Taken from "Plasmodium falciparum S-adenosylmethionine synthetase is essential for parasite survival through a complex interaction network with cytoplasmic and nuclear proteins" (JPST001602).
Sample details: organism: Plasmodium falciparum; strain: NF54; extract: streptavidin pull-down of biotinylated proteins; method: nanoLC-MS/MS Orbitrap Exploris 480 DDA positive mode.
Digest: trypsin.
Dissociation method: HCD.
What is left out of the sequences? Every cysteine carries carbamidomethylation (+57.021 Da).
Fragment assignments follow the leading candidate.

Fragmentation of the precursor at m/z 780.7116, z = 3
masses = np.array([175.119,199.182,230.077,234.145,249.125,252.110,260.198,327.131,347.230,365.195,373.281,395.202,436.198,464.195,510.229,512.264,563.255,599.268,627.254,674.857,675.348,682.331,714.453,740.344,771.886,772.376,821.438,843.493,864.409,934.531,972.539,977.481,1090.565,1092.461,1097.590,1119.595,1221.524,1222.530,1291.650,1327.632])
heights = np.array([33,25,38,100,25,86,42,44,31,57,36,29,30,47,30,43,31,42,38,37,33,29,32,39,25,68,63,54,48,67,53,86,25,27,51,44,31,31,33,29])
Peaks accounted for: 260.198 [y2+], 373.281 [y3+], 714.453 [y6+], 843.493 [y7+], 972.539 [y8+], 1119.595 [y9+], 682.331 [y11++], 252.110 [b2+], 365.195 [b3+], 512.264 [b4+], 1092.461 [b9+], 1221.524 [b10+], 1222.530 [b10+ isotope]
ID: NHIFSTYNDEFEENNLLLK
Reliability: 0.99
Modified residues: none | Molecular formula: C105H154N26O35 | Monoisotopic mass: 2339.1070 Da | Error: +2.6 ppm | Share of listed intensity explained: 33% | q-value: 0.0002 | Neutral mass: 2339.113 Da